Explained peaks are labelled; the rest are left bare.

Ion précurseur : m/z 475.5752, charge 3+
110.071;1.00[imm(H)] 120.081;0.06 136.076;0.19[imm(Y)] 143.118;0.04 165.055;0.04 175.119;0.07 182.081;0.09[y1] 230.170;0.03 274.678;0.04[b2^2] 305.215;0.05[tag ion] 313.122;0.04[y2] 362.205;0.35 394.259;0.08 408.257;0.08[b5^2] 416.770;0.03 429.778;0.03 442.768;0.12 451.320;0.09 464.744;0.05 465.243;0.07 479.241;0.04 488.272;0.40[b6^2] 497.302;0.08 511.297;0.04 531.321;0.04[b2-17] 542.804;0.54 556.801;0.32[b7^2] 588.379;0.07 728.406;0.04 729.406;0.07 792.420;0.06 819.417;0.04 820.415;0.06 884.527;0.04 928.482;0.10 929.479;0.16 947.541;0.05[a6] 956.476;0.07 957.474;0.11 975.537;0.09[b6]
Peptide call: [TMTpro]-SRPGLC[Carbamidomethyl]HMY
ID confidence: 0.98
PTMs: a TMTpro tag on the N-terminus and carbamidomethylation on C6
Formula: C55[13C]7H98N16[15N]2O16S2
Monoisotopic mass: 1423.7025 Da
Precursor mass error: +0.9 ppm
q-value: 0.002
Protein: Isoform 4 of Myelin basic protein (Mbp, P04370-4)
Residues: 74-82
Protein's organism: Mus musculus
Specificity: one end was not made by the enzyme
Residues the ladder does not order: S1-R2, P3-L5

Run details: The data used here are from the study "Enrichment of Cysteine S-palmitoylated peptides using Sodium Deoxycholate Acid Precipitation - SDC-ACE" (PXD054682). The study's record names Acyrthosiphon pisum and Mus musculus. Digest: trypsin. The fragments were produced by HCD.